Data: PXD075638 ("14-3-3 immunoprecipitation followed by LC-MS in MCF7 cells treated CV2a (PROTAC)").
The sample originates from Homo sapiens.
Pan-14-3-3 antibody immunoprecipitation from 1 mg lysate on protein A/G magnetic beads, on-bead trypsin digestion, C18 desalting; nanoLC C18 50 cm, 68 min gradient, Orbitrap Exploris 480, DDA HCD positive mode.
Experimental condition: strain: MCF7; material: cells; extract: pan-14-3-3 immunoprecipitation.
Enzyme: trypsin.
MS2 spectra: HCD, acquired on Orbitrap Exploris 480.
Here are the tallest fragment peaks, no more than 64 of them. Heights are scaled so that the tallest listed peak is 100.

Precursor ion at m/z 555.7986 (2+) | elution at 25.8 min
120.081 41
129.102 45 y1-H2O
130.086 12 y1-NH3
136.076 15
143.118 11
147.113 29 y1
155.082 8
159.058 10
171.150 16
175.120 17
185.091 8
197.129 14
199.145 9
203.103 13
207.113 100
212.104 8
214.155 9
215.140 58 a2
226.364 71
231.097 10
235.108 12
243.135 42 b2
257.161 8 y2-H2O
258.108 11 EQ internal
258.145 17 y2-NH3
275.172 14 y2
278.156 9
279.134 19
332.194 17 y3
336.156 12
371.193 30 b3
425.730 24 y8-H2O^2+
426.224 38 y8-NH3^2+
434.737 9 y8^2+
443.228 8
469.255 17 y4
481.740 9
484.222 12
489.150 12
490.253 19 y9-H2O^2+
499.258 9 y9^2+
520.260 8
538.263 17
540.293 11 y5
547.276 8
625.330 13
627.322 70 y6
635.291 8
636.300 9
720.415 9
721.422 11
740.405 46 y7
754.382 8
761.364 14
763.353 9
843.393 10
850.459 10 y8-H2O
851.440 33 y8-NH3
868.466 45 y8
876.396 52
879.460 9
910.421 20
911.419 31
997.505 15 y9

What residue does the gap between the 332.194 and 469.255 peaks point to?
The spacing of 137.061 matches histidine (H), whose residue mass is 137.059.

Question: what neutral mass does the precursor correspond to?
Evaluating 2 × (m/z − 1.00728) gives 1109.583 Da.

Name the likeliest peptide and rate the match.
LEQISAHGQK [almost certain]